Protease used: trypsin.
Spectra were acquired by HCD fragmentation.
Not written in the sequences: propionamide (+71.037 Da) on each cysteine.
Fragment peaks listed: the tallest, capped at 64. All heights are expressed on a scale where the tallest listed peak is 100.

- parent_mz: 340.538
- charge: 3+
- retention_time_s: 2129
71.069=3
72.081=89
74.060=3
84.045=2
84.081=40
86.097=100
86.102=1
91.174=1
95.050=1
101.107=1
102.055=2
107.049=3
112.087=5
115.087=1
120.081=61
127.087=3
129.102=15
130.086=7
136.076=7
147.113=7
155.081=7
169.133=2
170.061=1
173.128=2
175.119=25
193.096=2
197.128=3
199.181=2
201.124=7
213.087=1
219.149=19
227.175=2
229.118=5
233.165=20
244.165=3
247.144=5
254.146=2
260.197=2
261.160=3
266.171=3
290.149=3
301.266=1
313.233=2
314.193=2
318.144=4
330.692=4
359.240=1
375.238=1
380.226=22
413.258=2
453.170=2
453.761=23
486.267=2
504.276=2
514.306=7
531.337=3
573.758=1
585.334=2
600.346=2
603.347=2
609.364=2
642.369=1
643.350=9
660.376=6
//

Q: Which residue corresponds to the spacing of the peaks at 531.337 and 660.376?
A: For a gap of 129.039, the match is glutamate (E), with residue mass 129.043.

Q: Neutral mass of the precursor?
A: Multiplying (m/z − 1.00728) by 3 gives a neutral mass of 1018.592 Da.

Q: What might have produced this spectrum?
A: {"LFVETVRR": "99%"}

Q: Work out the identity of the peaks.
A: 72.081 (imm(V)), 74.060 (imm(T)), 84.045 (imm(E-18)), 86.097 (imm(L/I)), 102.055 (imm(E)), 112.087 (imm(R-17)), 120.081 (imm(F)), 173.128 (internal-TV-28), 175.119 (y1), 201.124 (internal-TV), 219.149 (internal-FV-28), 229.118 (internal-VE), 233.165 (a2), 247.144 (internal-FV), 261.160 (b2), 266.171 (y4^2+), 314.193 (y2-17), 330.692 (y5^2+), 380.226 (y6^2+), 413.258 (y3-17), 453.761 (y7^2+), 486.267 (internal-ETVR), 514.306 (y4-17), 531.337 (y4), 642.369 (y5-18), 643.350 (y5-17), 660.376 (y5)

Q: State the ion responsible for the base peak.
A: m/z 86.097 is labelled imm(L/I), which refers to the immonium ion of leucine or isoleucine.

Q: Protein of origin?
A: carbamoyl-phosphate synthase (ammonia) (PANT1444_LOCUS1859, A0A7S0E0L7, Phaeocystis antarctica), residues 329 to 336; number of other genes with the same peptide: 1.

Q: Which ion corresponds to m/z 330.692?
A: At m/z 330.692: y5^2+, corresponding to the last 5 residues (ETVRR), charge 2+.